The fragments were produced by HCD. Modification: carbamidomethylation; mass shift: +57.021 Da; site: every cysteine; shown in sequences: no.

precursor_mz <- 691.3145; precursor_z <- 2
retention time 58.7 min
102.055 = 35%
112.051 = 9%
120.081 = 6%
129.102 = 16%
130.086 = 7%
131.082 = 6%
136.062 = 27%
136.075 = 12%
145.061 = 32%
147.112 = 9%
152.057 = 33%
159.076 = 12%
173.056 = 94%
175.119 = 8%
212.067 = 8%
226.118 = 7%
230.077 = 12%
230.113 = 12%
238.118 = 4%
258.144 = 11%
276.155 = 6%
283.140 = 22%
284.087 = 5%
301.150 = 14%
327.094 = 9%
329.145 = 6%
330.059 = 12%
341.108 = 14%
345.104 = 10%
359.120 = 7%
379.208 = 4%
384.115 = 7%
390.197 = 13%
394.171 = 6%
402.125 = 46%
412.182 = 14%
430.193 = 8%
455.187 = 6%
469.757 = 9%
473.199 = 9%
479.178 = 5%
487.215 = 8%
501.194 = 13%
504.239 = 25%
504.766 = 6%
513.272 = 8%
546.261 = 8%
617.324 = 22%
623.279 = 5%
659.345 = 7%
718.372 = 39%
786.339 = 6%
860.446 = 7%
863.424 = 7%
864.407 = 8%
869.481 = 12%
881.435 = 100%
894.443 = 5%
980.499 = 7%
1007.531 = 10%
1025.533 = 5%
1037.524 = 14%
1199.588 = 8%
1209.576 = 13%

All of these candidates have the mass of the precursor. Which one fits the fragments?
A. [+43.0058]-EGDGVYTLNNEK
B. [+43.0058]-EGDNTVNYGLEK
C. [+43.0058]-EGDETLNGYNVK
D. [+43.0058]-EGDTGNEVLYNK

Choice A ([+43.0058]-EGDGVYTLNNEK). How many b and y ions match? 15 for A, 7 for B, 6 for C and 6 for D.

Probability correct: 0.99
Ions assigned: 881.44 = y7+ | 173.06 = b1+ | 402.13 = b4+ | 718.37 = y6+ | 102.06 = imm(E) | 145.06 = a1+ | 504.24 = y4+ | 617.32 = y5+ | 129.10 = y1-H2O+ | 1037.52 = y9+ | 390.20 = y3+ | 501.19 = b5+ | 1209.58 = y11+ | 230.08 = b2+ | 136.08 = imm(Y) | 258.14 = y2-H2O+ | 345.10 = b3+ | 327.09 = b3-H2O+ | 473.20 = a5+ | 147.11 = y1+ | 864.41 = y7-NH3+ | 212.07 = b2-H2O+ | 487.22 = y4-NH3+ | 980.50 = y8+ | 384.12 = b4-H2O+ | 863.42 = y7-H2O+ | 130.09 = y1-NH3+ | 276.16 = y2+ | 329.15 = internal GDGV